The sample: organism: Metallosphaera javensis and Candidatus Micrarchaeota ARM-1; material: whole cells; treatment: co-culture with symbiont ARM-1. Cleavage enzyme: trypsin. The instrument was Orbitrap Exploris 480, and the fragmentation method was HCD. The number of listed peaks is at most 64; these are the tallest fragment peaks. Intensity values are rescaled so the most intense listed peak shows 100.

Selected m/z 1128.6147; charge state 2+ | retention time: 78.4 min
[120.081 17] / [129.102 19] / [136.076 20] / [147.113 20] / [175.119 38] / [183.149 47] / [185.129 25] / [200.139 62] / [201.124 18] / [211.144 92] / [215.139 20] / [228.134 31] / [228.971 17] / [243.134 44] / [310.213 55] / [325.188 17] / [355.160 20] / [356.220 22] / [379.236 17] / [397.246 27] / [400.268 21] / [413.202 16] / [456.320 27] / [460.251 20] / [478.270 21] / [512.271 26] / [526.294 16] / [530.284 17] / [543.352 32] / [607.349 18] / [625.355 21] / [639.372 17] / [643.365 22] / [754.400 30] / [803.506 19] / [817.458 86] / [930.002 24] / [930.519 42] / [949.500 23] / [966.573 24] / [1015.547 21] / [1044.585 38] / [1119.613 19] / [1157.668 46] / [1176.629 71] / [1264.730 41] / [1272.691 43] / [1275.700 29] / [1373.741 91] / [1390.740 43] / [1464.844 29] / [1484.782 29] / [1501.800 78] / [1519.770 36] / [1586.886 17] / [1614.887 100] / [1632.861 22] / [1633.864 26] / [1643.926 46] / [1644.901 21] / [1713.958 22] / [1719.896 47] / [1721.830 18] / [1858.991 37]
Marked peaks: no assignments
Suggested sequence: unassigned
Neutral mass: 2255.215 Da